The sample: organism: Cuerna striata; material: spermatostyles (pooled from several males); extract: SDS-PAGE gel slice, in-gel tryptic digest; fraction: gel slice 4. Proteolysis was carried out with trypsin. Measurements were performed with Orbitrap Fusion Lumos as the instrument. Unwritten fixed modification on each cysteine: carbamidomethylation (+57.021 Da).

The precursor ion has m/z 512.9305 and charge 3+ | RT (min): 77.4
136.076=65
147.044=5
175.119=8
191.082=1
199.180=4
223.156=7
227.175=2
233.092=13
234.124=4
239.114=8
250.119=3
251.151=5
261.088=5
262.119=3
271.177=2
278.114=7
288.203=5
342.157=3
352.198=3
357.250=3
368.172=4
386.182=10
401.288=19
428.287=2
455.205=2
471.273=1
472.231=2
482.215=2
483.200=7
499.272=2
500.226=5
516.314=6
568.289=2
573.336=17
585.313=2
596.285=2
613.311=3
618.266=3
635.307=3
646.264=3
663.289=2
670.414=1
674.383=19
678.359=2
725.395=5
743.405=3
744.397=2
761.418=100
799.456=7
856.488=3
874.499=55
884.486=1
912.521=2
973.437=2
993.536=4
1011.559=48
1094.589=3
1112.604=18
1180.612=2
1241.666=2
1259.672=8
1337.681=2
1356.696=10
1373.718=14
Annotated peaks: 136.076 Y immonium, 175.119 y1, 199.180 LL-CO internal, 223.156 HI-CO internal, 227.175 LL internal, 234.124 NF-CO internal, 239.114 TH internal, 250.119 a2, 251.151 HI internal, 261.088 b2-NH3, 262.119 NF internal, 271.177 y2-NH3, 278.114 b2, 288.203 y2, 352.198 THI internal, 368.172 FTH-H2O internal, 386.182 FTH internal, 401.288 y3, 500.226 NFTH internal, 516.314 y4, 573.336 y5, 646.264 b5-NH3, 663.289 b5, 674.383 y6, 678.359 y12-H2O^2+, 743.405 y7-H2O, 761.418 y7, 856.488 y8-H2O, 874.499 y8, 1011.559 y9, 1094.589 y10-H2O, 1112.604 y10, 1241.666 y11-H2O, 1259.672 y11, 1356.696 y12-NH3, 1373.718 y12
Interpretation: YNFTHISTGDLLR
Conf.: 0.99
PTMs: none
Molecular formula: C69H105N19O21
Matched intensity: 85%
Cleavages seen: 12 of 12
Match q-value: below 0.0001
Neutral mass: 1535.770 Da
Order not shown by the fragments: none